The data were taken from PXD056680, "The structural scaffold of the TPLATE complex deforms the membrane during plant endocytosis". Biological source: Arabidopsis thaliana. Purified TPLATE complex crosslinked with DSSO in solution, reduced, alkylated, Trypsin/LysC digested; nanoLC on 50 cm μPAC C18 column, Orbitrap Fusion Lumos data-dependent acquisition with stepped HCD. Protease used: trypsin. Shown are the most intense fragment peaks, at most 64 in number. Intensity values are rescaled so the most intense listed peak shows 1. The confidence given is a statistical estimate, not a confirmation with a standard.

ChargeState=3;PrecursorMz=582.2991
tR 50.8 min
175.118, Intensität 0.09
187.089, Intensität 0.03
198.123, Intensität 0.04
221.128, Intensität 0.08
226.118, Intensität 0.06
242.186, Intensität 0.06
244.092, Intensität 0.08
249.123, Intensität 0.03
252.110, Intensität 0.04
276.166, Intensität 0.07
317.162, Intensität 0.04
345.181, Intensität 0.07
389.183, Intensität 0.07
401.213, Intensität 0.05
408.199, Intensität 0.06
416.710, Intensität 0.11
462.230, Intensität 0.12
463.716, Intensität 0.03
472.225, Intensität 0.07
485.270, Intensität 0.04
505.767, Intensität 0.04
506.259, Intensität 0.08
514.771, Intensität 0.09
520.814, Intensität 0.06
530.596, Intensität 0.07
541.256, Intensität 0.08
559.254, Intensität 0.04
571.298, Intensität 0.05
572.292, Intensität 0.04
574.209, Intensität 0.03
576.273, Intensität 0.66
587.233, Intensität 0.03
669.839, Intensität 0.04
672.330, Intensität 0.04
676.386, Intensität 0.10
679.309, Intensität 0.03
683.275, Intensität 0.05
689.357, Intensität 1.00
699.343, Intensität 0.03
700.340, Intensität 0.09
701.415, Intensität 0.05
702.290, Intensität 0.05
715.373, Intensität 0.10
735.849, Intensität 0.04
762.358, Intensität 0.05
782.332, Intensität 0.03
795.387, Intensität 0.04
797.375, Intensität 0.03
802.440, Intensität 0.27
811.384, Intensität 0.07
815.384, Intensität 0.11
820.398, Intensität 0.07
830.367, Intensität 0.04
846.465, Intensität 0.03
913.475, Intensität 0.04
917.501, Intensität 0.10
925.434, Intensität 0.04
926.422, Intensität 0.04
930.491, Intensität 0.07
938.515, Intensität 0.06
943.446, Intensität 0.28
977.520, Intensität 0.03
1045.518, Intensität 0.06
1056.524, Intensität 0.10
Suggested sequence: LKDGASQDQILNE(cam)TR [90%]
Molecular formula: C71H121N23O28
Calculated mass: 1743.8751 Da
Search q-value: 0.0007
Observed mass: 1743.875 Da
Stretches of unproven order: L1-K2, D3-A5, S6-Q7
What each peak is: 175.118 = y1; 242.186 = b2; 244.092 = QD internal; 276.166 = y2; 345.181 = y5²⁺; 408.199 = b8²⁺; 462.230 = y3; 463.716 = b9-NH3²⁺; 472.225 = b9²⁺; 485.270 = b5; 559.254 = y4-NH3; 576.273 = y4; 672.330 = y5-NH3; 689.357 = y5; 797.375 = b8-H2O; 802.440 = y6; 815.384 = b8; 913.475 = y7-NH3; 925.434 = b9-H2O; 926.422 = b9-NH3; 930.491 = y7; 943.446 = b9; 1045.518 = y8; 1056.524 = b10